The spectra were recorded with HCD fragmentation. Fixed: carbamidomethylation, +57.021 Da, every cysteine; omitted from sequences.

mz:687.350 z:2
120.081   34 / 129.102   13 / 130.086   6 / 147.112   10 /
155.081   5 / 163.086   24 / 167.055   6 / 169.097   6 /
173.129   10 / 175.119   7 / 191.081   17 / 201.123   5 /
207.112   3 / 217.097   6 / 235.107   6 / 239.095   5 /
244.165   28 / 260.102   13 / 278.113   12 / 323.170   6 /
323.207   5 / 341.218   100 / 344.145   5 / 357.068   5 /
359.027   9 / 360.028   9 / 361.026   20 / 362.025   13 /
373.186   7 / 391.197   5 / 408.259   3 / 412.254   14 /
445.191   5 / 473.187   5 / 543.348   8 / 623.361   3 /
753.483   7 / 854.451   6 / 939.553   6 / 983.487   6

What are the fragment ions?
{"y3": 341.218, "F immonium": 120.081, "y2": 244.165, "a1": 163.086, "b1": 191.081, "y4": 412.254, "b2-H2O": 260.102, "y1-H2O": 129.102, "b2": 278.113, "int SI-CO": 173.129, "y1": 147.112, "b3-H2O": 373.186, "int AP": 169.097, "y1-NH3": 130.086, "y8": 854.451, "int EDV": 344.145, "int EDVE": 473.187, "int SI": 201.123, "y3-H2O": 323.207, "b3": 391.197, "int SIED": 445.191}

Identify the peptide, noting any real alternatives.
[Carbamyl]-FSIEDVEVAPPK
Est. probability: 99%

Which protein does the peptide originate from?
All-trans-retinol dehydrogenase [NAD(+)] ADH1B (ADH1B, P00325), residues 22 to 33.